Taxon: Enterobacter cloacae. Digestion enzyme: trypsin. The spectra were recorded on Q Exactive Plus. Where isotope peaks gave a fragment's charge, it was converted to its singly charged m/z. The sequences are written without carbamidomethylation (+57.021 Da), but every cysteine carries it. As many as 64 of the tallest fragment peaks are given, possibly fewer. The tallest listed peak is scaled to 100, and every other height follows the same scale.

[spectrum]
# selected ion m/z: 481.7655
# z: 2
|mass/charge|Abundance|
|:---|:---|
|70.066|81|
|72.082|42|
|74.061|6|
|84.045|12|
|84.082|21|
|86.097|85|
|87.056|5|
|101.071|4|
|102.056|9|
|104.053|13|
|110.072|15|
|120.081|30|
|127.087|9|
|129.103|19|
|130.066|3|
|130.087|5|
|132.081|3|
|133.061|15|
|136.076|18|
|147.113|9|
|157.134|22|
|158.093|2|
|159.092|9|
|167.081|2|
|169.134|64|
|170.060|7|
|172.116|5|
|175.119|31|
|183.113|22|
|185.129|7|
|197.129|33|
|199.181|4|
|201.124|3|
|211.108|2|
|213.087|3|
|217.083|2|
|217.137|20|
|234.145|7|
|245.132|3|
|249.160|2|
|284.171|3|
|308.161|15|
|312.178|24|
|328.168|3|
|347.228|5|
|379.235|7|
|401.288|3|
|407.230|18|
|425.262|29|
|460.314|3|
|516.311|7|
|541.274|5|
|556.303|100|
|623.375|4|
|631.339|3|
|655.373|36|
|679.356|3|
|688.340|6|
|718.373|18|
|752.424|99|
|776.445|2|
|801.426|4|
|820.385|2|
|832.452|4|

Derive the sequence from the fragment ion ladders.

Precursor (2+) at m/z 481.7655: neutral mass 961.516 Da.

y series from the C-terminal end, starting value H2O + H+ (19.018):
y1 175.119: +156.101 = R
y2 312.178: +137.059 = H
y3 425.262: +113.084 = L/I
y4 556.303: +131.041 = M
y5 655.373: +99.070 = V
y6 752.424: +97.051 = P
MH+ - last y ion: 210.10 = a stretch of undetermined residues

b series, N-terminal residue first, counted from a proton (1.007):
b(n) 211.108: +210.101 = a stretch of undetermined residues
b(n) 308.161: +97.053 = P
b(n) 407.230: +99.069 = V

That gives <210.101>PVMLHR; these steps do not settle the rest. Each L may be isoleucine.

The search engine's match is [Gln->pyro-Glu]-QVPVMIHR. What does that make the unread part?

[Gln->pyro-Glu]-QV weighs 210.100, for the gap of 210.101.
Its calculated mass is 961.517 Da, and the precursor gives 961.516.

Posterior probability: 0.99
Identified fragments: 70.066 [immonium P], 72.082 [immonium V], 84.045 [a1], 86.097 [immonium L/I], 101.071 [immonium Q], 104.053 [immonium M], 110.072 [immonium H], 158.093 [y1-NH3], 169.134 [VP-CO internal], 175.119 [y1], 183.113 [a2], 197.129 [VP internal], 211.108 [b2], 217.137 [MI-CO internal], 245.132 [MI internal], 308.161 [b3], 312.178 [y2], 328.168 [PVM internal], 379.235 [a4], 407.230 [b4], 425.262 [y3], 556.303 [y4], 655.373 [y5], 752.424 [y6]